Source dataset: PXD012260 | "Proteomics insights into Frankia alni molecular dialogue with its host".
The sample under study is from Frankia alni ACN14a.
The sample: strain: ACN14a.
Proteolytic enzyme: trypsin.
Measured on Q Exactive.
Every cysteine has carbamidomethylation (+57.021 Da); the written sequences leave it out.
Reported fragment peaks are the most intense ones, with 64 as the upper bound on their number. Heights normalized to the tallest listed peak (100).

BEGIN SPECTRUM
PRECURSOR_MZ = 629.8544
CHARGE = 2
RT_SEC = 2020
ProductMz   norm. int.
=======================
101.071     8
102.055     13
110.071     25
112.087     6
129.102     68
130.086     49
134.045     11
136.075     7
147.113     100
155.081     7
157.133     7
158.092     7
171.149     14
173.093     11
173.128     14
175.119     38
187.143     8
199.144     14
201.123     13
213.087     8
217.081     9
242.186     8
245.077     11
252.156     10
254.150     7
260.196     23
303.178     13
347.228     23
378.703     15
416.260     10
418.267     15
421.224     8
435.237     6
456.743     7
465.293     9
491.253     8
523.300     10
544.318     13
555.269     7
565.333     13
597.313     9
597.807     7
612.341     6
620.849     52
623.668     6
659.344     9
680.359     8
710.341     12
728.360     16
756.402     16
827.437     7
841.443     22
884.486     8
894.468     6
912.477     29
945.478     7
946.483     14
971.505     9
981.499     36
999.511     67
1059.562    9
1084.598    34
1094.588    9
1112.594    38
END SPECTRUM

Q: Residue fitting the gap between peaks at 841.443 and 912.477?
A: The gap equals 71.034 and corresponds to alanine (A), which has a residue mass of 71.037.

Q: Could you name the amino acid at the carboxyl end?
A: It is lysine (K).

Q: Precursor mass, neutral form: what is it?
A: Subtract 1.00728 from the m/z and multiply the result by 2: 1257.694 Da.

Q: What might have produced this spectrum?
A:
#1 EAEREILASIK (confident, 99%)

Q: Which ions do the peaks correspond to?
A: {"a1": 102.055, "imm(R-NH3)": 112.087, "y1-H2O": 129.102, "y1-NH3": 130.086, "y1": 147.113, "a2": 173.093, "internal SI-CO": 173.128, "internal SI": 201.123, "y2-H2O": 242.186, "y2": 260.196, "y3": 347.228, "y4": 418.267, "b7^2": 421.224, "b8^2": 456.743, "y8^2": 465.293, "b9-H2O^2": 491.253, "y10^2": 565.333, "precursor-H2O^2": 620.849, "b6-H2O": 710.341, "b6": 728.360, "b7": 841.443, "a8": 884.486, "b8-H2O": 894.468, "b8": 912.477, "b9-H2O": 981.499, "b9": 999.511, "a10": 1084.598, "b10-H2O": 1094.588, "b10": 1112.594}

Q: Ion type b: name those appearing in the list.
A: b6, b7, b8, b9 and b10.

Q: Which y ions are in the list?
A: y1, y2, y3, y4, y8 and y10.

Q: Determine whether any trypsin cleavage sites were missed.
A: Number missed: 1, directly after R4.

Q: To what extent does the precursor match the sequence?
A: Using the theoretical m/z of 629.8537, one obtains an error of +1.1 ppm.